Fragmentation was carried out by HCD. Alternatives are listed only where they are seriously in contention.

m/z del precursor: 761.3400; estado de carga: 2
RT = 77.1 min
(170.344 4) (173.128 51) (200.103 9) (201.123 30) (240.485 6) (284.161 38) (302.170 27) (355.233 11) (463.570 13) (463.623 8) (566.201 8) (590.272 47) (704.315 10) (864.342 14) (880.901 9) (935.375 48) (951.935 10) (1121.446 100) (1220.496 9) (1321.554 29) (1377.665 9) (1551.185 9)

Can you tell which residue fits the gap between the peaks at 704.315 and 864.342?
Peak-to-peak difference 160.027; matches cysteine (C) with carbamidomethylation, residue mass 160.031.

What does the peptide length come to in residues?
The peptide is 14 residues long.

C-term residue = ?
R = arginine.

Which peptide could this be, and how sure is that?
TVTVGQ[Deamidated]AC[Carbamidomethyl]NPSAC[Carbamidomethyl]R 0.99

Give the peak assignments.
mz,ion
590.272,y5
704.315,y6
864.342,y7
935.375,y8
1121.446,y10
1220.496,y11
1321.554,y12
201.123,b2
302.170,b3
284.161,b3-H2O
173.128,a2

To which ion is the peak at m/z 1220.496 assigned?
m/z 1220.496 = y11; the last 11 residues (VGQACNPSACR), charge 1+.

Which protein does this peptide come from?
Filamin-A (FLNA, P21333), residues 471 to 484.

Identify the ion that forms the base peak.
The ion y10 accounts for m/z 1121.446: the last 10 residues (GQACNPSACR), charge 1+.